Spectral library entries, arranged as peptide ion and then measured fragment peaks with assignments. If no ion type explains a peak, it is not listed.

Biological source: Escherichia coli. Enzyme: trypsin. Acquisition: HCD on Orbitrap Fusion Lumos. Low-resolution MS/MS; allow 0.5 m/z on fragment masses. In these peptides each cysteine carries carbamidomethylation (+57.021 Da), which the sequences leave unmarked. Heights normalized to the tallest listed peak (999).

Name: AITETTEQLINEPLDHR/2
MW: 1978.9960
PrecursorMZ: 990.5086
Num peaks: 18
157.1 160 a2 or y1-H2O
175.2 284 y1
185.2 236 b2
258.2 145 a3
268.2 153 b3-H2O
286.2 129 b3
312.2 999 y2
397.2 108 b4-H2O
415.3 131 b4
427.2 150 y3
488.3 101 a5
637.4 369 y5
880.5 226 y7
881.4 109 y7 13C
993.5 238 y8
994.6 111 y8 13C
1106.6 155 y9
1217.6 104 y10-NH3
Confidence: 99%

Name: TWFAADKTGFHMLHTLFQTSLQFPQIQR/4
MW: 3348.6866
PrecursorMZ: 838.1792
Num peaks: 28
120.3 277 immonium F
152.2 187 y2++
159.3 81 immonium W
175.3 129 y1
260.4 379 a2
288.3 422 b2
321.6 289 y5++
416.5 97 y3
435.4 98 b3
544.5 116 y4
582.6 78 b15+++
624.5 88 y5-NH3
641.5 999 y5
642.6 324 y5 13C
788.6 455 y6
789.6 207 y6 13C
822.7 76 b14++
899.7 129 y7-NH3
916.7 393 y7
917.7 169 y7 13C
920.7 108 b16-H2O++
929.8 155 b16++
1012.7 118 y8-NH3
1029.7 126 y8
1030.7 72 y8 13C
1116.7 98 y9
1152.4 123 b20-H2O++
1217.7 100 y10 or b21++
Confidence: 99%

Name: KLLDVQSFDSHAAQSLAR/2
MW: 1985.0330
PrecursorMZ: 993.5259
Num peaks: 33
175.1 432 y1
214.3 124 a2
229.2 159 y2-NH3
242.3 224 b2
337.3 159 b3-H2O
342.3 230 y3-NH3
355.3 225 b3
359.3 148 y3
446.3 250 y4
452.3 166 b4-H2O
470.3 369 b4
541.4 264 a5
569.4 207 b5
574.4 205 y5
645.4 450 y6
646.3 149 y6 13C
716.4 567 y7
853.5 283 y8
929.7 160 y17++
940.5 999 y9
941.5 322 y9 13C
1055.6 484 y10
1056.6 150 y10 13C
1202.7 350 y11
1203.6 168 y11 13C
1289.7 856 y12
1290.7 464 y12 13C
1400.8 162 y13-NH3
1417.8 428 y13
1418.8 276 y13 13C
1516.8 222 y14
1517.9 135 y14 13C
1632.0 140 y15
Confidence: 99%